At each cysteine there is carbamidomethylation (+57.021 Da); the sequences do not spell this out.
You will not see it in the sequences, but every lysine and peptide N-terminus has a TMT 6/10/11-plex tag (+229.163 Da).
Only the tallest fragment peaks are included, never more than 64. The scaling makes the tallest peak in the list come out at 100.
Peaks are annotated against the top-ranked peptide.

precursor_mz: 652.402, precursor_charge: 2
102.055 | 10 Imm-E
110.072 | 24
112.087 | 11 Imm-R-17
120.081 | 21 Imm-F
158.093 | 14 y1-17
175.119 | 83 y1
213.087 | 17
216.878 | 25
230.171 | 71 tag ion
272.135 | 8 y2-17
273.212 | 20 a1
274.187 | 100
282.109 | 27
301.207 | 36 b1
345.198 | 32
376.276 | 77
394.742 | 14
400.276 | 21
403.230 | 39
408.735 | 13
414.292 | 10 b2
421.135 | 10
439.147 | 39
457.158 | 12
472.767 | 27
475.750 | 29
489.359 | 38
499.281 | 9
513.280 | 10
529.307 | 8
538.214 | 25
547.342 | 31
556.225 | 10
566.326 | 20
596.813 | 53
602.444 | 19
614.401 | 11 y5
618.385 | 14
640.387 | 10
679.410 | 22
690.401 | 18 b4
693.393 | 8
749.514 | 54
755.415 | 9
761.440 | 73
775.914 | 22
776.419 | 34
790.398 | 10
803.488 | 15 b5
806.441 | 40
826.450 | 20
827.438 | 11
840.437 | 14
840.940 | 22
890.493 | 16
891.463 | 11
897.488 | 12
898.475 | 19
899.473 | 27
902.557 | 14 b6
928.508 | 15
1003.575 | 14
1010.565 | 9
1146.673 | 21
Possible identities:
#1 AIFEIVLNR - 99%
Elemental formula: C58[13C]4H103N14[15N]O15
Theoretical neutral mass: 1302.7863 Da
Matched intensity: 22%
Bond coverage: 6 of 8
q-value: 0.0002
Precursor neutral mass: 1302.789 Da
Likely interfering peptide: AQHLHQLAADTYK (3+, m/z 652.04): y1 376.28, b3 566.33, y3 640.39, b4 679.41, y4 755.42, y5 826.45, y6 897.49

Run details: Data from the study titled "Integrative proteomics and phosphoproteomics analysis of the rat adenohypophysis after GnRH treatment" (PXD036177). Organism of origin: Rattus norvegicus. Enzymatic digestion was performed using trypsin. Spectra were recorded on Q Exactive HF using HCD fragmentation.